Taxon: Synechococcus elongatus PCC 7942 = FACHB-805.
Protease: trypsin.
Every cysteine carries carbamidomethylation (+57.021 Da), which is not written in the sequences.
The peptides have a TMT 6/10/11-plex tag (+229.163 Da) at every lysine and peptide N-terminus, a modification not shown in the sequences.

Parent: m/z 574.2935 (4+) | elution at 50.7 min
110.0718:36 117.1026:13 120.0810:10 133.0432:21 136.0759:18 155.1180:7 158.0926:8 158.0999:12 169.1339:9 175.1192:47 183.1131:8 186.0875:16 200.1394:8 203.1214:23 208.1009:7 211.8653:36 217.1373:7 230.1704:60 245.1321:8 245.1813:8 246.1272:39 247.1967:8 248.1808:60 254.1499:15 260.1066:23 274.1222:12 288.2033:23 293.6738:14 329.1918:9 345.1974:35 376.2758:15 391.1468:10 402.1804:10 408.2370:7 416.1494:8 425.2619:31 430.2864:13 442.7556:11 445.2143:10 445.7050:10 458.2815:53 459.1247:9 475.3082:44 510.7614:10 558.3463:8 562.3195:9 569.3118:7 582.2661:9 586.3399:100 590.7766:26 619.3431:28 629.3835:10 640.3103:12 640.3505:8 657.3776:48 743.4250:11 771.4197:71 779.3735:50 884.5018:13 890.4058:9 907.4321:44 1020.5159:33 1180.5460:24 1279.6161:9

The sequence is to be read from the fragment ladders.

The neutral mass of the precursor (m/z 574.2935, 4+) is 2293.145 Da.

y series | from C-terminus | start H2O + H+ (19.018):
y1 175.1192: +156.1014 = R
y2 288.2033: +113.0841 = L/I
y3 425.2619: +137.0586 = H
y4 562.3195: +137.0576 = H
y5 619.3431: +57.0236 = G
y6 779.3735: +160.0304 = C(+57.02)
y7 907.4321: +128.0586 = Q
y8 1020.5159: +113.0838 = L/I
y9 1180.5460: +160.0301 = C(+57.02)
y10 1279.6161: +99.0701 = V
Interval from the last y ion to the full peptide (MH+): 1014.54 = residues left unassigned

Here is the b series, read from the N-terminus and starting from a proton (1.007):
b1 345.1974: +344.1901 = D with the terminal +229.16
b2 458.2815: +113.0841 = L/I
b3 586.3399: +128.0584 = Q
b4 657.3776: +71.0377 = A
b5 771.4197: +114.0421 = N
b6 884.5018: +113.0821 = L/I

From b 884.5018, y 1279.6161 and the neutral mass: 131.04 = M

It matches DLQANLMVCLQCGHHLR, which is 2293.144 Da by calculation. The masses do not tell L from I, so that choice is not read from the ladders.

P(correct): 99%
Matched peaks: 110.0718: Imm-H; 133.0432: Imm-C(cam); 158.0926: y1-NH3; 175.1192: y1; 186.0875: int. AN; 217.1373: int. LM-CO; 230.1704: intact tag; 245.1321: int. LM; 246.1272: int. CL-CO; 260.1066: int. VC; 274.1222: int. CL; 288.2033: y2; 345.1974: b1; 391.1468: int. MVC; 402.1804: int. CLQ; 408.2370: y3-NH3; 425.2619: y3; 430.2864: a2; 445.7050: y7-NH3 2+; 458.2815: b2; 510.7614: y8 2+; 558.3463: a3; 562.3195: y4; 569.3118: b3-NH3; 582.2661: y9-NH3 2+; 586.3399: b3; 590.7766: y9 2+; 619.3431: y5; 629.3835: a4; 640.3103: y10 2+; 640.3505: b4-NH3; 657.3776: b4; 743.4250: a5; 771.4197: b5; 779.3735: y6; 884.5018: b6; 890.4058: y7-NH3; 907.4321: y7; 1020.5159: y8; 1180.5460: y9; 1279.6161: y10